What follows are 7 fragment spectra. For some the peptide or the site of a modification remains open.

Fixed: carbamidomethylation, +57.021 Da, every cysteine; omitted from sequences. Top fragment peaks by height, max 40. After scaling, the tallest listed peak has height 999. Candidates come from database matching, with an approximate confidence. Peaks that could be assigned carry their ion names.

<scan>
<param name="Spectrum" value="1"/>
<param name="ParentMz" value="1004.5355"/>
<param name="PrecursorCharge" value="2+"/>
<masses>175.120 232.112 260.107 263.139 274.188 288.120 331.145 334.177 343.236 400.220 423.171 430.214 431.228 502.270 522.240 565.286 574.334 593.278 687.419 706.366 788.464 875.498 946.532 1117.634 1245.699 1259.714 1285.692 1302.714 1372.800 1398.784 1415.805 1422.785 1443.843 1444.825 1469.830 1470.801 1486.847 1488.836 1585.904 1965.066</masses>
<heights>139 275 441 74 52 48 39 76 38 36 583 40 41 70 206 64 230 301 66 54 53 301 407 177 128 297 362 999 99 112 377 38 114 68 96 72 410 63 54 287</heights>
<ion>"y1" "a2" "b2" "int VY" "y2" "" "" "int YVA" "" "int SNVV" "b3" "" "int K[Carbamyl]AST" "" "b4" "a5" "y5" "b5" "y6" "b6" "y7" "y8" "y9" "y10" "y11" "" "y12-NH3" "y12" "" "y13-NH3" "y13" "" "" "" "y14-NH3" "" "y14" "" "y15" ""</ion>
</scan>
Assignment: CVYVAIGQK[Carbamyl]ASTISNVVR
ID confidence: 0.90
Could also be: none
Modifications: carbamylation on K9; Bond coverage: 14 of 17; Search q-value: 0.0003

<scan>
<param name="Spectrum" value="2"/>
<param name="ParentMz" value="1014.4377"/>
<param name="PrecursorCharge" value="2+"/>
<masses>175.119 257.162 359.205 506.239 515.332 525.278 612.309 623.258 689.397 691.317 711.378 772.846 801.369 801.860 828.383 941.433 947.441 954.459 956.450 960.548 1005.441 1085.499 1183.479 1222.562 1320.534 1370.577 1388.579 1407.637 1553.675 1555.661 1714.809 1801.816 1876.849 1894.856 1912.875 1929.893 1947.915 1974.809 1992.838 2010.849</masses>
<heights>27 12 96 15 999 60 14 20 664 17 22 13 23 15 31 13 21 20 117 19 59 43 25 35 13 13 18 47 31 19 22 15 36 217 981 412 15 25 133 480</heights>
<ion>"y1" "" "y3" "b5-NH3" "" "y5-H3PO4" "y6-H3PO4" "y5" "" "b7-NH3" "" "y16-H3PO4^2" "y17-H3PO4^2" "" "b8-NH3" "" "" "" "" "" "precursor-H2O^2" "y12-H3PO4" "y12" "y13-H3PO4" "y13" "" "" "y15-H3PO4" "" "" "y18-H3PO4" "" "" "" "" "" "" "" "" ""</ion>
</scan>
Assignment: QSLGHGQHGSGSGQSPS[Phospho]PSR
ID confidence: 0.85
Could also be: none
Modifications: phosphorylation on S17; Bond coverage: 5 of 19

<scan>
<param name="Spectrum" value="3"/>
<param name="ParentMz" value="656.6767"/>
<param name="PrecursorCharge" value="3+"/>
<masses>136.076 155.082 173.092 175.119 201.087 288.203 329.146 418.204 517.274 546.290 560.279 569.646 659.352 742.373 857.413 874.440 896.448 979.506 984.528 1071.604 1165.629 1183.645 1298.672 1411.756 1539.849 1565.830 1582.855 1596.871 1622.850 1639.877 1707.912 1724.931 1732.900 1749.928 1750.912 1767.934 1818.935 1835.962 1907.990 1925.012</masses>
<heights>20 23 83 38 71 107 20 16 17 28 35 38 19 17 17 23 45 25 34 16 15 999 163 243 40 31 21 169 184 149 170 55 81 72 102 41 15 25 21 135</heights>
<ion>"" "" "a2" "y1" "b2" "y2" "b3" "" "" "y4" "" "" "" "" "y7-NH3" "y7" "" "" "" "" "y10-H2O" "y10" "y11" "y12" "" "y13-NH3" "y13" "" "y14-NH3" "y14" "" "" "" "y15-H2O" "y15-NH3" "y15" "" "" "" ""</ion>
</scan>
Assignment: AEQGK[Carbamyl]LDPVIGRDEEIR
ID confidence: 0.90
Could also be: none
Modifications: carbamylation on K5; Bond coverage: 10 of 16; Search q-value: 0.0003

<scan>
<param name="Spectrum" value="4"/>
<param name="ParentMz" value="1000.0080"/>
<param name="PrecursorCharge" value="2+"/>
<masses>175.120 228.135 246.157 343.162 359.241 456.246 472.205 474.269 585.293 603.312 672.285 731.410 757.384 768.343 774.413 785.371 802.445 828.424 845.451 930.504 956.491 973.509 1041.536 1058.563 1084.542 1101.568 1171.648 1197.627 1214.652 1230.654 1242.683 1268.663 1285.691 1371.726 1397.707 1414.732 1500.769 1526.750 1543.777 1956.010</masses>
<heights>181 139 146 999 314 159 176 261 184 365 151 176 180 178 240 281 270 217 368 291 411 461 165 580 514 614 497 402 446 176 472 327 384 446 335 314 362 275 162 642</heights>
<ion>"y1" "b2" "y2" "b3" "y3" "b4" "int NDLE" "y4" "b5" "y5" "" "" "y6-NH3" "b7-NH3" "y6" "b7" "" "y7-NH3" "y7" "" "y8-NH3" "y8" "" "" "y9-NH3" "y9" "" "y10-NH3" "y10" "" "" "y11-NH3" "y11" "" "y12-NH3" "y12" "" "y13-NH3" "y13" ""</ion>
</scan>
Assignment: LNDLEEALQQAK[Carbamyl]EDLAR
ID confidence: 0.90
Could also be: none
Modifications: carbamylation on K12; Bond coverage: 15 of 16; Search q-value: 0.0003

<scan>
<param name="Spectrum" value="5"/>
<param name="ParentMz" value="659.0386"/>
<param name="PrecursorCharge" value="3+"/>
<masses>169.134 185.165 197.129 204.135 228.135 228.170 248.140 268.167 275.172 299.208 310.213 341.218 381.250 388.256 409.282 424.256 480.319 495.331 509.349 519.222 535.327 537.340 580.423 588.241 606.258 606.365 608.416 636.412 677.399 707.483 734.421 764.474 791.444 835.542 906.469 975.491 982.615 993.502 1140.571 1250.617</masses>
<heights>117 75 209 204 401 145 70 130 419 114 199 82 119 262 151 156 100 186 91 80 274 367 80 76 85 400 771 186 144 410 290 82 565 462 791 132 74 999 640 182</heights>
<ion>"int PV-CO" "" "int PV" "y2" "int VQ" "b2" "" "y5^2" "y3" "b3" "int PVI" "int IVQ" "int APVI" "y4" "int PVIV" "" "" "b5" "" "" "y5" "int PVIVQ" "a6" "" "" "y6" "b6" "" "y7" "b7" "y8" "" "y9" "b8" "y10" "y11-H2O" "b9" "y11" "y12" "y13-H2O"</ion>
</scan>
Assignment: VKAPVIVQFSN[Deamidated]GGAAFIAGK
ID confidence: 0.99
Could also be: none
Modifications: deamidation on N11; Bond coverage: 16 of 19; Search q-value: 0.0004

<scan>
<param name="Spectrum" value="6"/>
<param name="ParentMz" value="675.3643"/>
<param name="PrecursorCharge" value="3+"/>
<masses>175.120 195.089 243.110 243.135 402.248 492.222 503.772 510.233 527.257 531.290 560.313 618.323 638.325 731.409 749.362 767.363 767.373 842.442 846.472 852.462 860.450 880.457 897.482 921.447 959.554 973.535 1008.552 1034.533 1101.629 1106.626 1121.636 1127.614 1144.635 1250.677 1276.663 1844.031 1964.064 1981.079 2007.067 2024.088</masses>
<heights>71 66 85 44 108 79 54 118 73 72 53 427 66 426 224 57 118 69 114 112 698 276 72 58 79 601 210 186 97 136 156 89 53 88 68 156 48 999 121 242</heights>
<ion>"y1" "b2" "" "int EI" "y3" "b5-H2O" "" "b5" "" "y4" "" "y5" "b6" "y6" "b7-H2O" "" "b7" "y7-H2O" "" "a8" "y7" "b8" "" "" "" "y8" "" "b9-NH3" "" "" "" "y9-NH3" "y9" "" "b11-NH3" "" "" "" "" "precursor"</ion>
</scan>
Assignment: HGDSLKEIK[Carbamyl]IEISELNR
ID confidence: 0.90
Could also be: none
Modifications: carbamylation on K9; Bond coverage: 12 of 16; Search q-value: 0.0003

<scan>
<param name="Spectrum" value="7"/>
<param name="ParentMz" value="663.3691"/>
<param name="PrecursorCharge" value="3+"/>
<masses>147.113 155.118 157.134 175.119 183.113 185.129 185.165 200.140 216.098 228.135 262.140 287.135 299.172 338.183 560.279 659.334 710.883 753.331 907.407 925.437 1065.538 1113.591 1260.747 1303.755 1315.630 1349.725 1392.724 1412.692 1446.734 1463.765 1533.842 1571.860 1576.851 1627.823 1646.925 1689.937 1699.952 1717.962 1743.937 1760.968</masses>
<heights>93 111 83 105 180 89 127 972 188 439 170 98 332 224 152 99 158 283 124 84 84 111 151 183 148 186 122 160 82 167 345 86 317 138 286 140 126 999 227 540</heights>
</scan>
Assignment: no peptide assigned

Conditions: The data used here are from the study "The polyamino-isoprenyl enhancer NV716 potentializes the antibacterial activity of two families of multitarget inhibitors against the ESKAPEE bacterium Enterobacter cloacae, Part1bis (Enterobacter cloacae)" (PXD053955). The sample was taken from Enterobacter cloacae. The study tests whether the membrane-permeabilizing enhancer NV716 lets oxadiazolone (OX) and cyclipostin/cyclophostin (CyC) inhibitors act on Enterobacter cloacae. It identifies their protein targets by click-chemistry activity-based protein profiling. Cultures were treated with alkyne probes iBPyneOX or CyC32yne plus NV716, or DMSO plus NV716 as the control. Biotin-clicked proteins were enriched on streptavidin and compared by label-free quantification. Protease for the digest: trypsin. The instrument used was Q Exactive Plus. Fragments with a clear isotope pattern were recalculated as singly charged ions.